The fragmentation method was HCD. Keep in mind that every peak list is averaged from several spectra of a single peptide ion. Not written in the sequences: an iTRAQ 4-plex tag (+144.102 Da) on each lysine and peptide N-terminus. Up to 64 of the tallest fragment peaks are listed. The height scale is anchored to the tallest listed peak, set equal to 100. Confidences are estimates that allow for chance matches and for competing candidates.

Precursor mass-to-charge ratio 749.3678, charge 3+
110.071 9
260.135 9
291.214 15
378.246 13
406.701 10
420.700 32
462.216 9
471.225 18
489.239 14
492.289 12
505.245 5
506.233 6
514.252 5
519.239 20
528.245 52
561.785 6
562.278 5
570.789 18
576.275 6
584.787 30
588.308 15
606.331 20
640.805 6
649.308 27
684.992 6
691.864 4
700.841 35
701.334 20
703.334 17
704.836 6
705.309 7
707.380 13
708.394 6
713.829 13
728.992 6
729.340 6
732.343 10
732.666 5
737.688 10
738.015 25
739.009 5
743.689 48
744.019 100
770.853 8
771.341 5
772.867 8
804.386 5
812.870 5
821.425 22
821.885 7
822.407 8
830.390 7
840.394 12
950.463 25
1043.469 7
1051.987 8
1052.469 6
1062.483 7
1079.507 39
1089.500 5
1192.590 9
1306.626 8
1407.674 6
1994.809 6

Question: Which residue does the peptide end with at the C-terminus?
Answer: K, that is, lysine.

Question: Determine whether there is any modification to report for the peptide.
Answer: No.

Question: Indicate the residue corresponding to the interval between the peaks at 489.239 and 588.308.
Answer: The residue matching the gap of 99.069 is valine (V), residue mass 99.068.

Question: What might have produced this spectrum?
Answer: DTQVNHTNIEENTNNSK [confident, 99%]

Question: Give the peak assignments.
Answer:
m/z 291.214: y1
m/z 378.246: y2
m/z 492.289: y3
m/z 606.331: y4
m/z 707.380: y5
m/z 821.425: y6
m/z 950.463: y7
m/z 1079.507: y8
m/z 1192.590: y9
m/z 1306.626: y10
m/z 1407.674: y11
m/z 772.867: y12 2+
m/z 260.135: b1
m/z 489.239: b3
m/z 588.308: b4
m/z 1062.483: y8-NH3
m/z 462.216: b7-NH3 2+
m/z 519.239: b8-NH3 2+
m/z 743.689: precursor-NH3 3+
m/z 110.071: immonium H
m/z 708.394: y5 M+1
m/z 744.019: precursor-NH3 3+ M+1